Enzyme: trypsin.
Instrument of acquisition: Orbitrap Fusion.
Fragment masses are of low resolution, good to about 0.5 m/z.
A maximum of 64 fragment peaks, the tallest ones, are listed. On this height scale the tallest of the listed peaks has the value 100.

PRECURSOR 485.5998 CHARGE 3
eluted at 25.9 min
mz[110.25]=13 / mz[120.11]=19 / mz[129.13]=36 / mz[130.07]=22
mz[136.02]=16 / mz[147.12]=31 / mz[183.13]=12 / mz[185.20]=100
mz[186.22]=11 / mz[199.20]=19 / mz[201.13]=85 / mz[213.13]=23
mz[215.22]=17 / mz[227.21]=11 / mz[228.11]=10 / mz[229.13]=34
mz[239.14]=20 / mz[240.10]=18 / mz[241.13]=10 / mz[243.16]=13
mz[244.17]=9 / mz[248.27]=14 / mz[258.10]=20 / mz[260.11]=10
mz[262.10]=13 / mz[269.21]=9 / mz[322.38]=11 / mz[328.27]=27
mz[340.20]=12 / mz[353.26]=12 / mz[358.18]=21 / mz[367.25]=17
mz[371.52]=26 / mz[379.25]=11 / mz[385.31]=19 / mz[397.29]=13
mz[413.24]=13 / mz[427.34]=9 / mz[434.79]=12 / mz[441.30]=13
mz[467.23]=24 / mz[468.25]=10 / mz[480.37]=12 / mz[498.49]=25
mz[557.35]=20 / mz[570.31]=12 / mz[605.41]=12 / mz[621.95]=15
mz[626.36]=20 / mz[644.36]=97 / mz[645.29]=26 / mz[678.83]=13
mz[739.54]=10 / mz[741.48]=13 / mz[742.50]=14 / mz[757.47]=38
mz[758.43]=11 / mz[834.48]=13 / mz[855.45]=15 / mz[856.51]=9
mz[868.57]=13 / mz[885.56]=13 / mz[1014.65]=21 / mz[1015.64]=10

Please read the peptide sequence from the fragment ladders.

The precursor at m/z 485.5998, charge 3+, has a neutral mass of 1453.778 Da.

Start at 19.018 (water plus a proton) and follow the y series from the C-terminus:
y1 147.12: +128.10 = K/Q
y2 248.27: +101.15 = T
y3 385.31: +137.04 = H
y5 557.35: +172.04 = a gap that fits A + T, or D + G (order open)
y6 644.36: +87.01 = S
y7 757.47: +113.11 = L/I
y8 885.56: +128.09 = K/Q
y9 1014.65: +129.09 = E
Going from the last y ion to the whole peptide (MH+): 440.13 = residues left unassigned

b fragments, read from the N-terminus, starting with one proton (1.007):
b2 213.13: +212.12 = a gap that fits D + P, or L/I + V (order open)
b3 328.27: +115.14 = D
b4 441.30: +113.03 = L/I
b5 570.31: +129.01 = E

So far the sequence reads [212.12 Da]DLE(K/Q)LS[172.04 Da]HT(K/Q), with masses in place of the unread parts. Each L may be isoleucine.

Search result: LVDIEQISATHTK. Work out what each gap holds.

LV accounts for the 212.12 gap (calc. 212.152).
AT accounts for the 172.04 gap (calc. 172.085).
The whole peptide comes to 1453.778 Da, against 1453.778 measured.

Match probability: 0.99
Peak annotations: immonium H = 110.25 | y1-H2O = 129.13 | y1 = 147.12 | a2 = 185.20 | b2 = 213.13 | y2 = 248.27 | b3 = 328.27 | y3-H2O = 367.25 | y7++ = 379.25 | y3 = 385.31 | b7-H2O++ = 397.29 | b4 = 441.30 | y5 = 557.35 | b5 = 570.31 | y11++ = 621.95 | y6 = 644.36 | y6 isotope = 645.29 | y7 = 757.47 | y7 isotope = 758.43 | y8 = 885.56 | y9 = 1014.65 | y9 isotope = 1015.64